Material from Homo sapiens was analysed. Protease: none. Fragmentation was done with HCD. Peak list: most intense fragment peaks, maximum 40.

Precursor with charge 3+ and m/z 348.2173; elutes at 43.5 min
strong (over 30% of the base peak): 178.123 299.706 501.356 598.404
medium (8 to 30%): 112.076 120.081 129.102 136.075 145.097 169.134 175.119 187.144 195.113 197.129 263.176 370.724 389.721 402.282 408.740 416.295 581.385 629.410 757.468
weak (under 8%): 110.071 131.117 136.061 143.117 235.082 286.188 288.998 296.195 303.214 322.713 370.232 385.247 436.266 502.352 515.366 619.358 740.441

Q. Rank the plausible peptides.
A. ATLQNVLRK - fairly confident, 95%; else KDIGNVIKR - doubtful, 5%

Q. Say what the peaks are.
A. y1-H2O = 129.102, a2 = 145.097, y2-NH3 = 286.188, y2 = 303.214, y6-NH3++ = 370.724, y3 = 416.295, y4 = 515.366, y5 = 629.410, y6 = 757.468

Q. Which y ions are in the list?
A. y2, y3, y4, y5 and y6.

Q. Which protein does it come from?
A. Importin subunit beta-1 (KPNB1, Q14974), residues 586 to 594.

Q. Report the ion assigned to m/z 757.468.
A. For m/z 757.468, the assignment is y6: the last 6 residues (QNVLRK), charge 1+.

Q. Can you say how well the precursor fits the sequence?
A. The theoretical m/z is 348.2171, which gives an error of +0.6 ppm.